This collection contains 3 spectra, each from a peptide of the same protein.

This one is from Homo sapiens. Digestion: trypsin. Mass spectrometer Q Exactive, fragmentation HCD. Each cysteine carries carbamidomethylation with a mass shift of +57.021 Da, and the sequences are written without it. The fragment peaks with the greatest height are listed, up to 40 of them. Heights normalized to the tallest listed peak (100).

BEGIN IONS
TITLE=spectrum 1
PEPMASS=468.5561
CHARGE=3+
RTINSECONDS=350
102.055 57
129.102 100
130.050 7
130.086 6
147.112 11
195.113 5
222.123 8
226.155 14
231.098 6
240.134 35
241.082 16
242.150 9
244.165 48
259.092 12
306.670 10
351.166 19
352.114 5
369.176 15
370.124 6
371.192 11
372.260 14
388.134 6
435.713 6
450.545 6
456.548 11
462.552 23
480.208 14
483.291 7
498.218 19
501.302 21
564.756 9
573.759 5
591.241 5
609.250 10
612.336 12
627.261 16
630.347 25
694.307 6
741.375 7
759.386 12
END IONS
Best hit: EKEEEEEEKPK [firm, 99%]
Peak annotations:
129.102	y(1)-H2O
102.055	a(1)
244.165	y(2)
240.134	b(2)-H2O
630.347	y(5)
462.552	parent-H2O 3+
501.302	y(4)
498.218	b(4)-H2O
627.261	b(5)-H2O
241.082	int(EE-H2O)
369.176	b(3)-H2O
226.155	y(2)-H2O
372.260	y(3)
759.386	y(6)
612.336	y(5)-H2O
259.092	int(EE)
147.112	y(1)
371.192	y(6)-H2O 2+
306.670	y(5)-H2O 2+
564.756	y(9)-H2O 2+
242.150	y(4)-H2O 2+
483.291	y(4)-H2O
741.375	y(6)-H2O
130.086	y(1)-NH3
388.134	int(EEE)
231.098	int(EE-CO)
370.124	int(EEE-H2O)
435.713	y(7)-H2O 2+
573.759	y(9) 2+

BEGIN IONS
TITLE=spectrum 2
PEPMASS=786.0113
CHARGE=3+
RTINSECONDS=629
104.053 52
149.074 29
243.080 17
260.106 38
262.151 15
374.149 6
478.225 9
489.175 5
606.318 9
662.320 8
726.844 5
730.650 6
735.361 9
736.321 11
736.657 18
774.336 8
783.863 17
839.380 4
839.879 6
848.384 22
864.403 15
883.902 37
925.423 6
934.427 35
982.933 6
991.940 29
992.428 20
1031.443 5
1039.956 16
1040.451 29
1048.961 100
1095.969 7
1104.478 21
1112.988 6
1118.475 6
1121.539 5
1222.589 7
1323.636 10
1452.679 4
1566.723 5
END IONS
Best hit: MQNDTAENETTEKEEKSESR [firm, 99%]
Peak annotations:
1048.961	y(18) 2+
104.053	imm. M
260.106	b(2)
883.902	y(15) 2+
934.427	y(16) 2+
1040.451	y(18)-NH3 2+
991.940	y(17) 2+
848.384	y(14) 2+
1104.478	y(19)-NH3 2+
783.863	y(13) 2+
243.080	b(2)-NH3
1039.956	y(18)-H2O 2+
864.403	y(7)
262.151	y(2)
1323.636	y(11)
478.225	y(4)
735.361	y(6)
606.318	y(5)
662.320	y(11) 2+
1222.589	y(10)
839.879	y(14)-NH3 2+
925.423	y(16)-H2O 2+
982.933	y(17)-H2O 2+
374.149	b(3)
1112.988	y(19) 2+
489.175	b(4)
1121.539	y(9)
1566.723	y(13)
726.844	y(12) 2+
1452.679	y(12)
839.380	y(14)-H2O 2+

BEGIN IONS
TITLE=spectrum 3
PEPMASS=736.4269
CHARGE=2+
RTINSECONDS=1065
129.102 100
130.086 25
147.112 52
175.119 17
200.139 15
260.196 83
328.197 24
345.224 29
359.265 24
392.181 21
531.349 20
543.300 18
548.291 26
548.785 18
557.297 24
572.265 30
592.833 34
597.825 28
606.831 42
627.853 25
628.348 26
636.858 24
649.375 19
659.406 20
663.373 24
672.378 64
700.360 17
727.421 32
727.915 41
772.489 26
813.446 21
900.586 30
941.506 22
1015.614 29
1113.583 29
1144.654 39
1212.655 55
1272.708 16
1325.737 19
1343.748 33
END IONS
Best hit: KAQEDKLQTAVLK [firm, 99%]
Peak annotations:
129.102	y(1)-H2O
260.196	y(2)
672.378	y(12) 2+
1212.655	b(11)
147.112	y(1)
606.831	b(11) 2+
727.915	parent-NH3 2+
1144.654	y(10)
1343.748	y(12)
727.421	parent-H2O 2+
900.586	y(8)
572.265	b(5)
1015.614	y(9)
1113.583	b(10)
597.825	b(11)-H2O 2+
548.291	b(10)-H2O 2+
628.348	y(11)-NH3 2+
772.489	y(7)
627.853	y(11)-H2O 2+
130.086	y(1)-NH3
328.197	b(3)
359.265	y(3)
663.373	b(12) 2+
557.297	b(10) 2+
636.858	y(11) 2+
941.506	b(8)
813.446	b(7)
659.406	y(6)
531.349	y(5)
1325.737	b(12)
548.785	b(10)-NH3 2+
700.360	b(6)
1272.708	y(11)
200.139	b(2)

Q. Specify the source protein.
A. Caldesmon (CALD1, Q05682).

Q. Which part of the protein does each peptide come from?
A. MQNDTAENETTEKEEKSESR (137-156), EKEEEEEEKPK (189-199), KAQEDKLQTAVLK (422-434).

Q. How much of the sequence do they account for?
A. 44 of 793 amino acid residues (6%).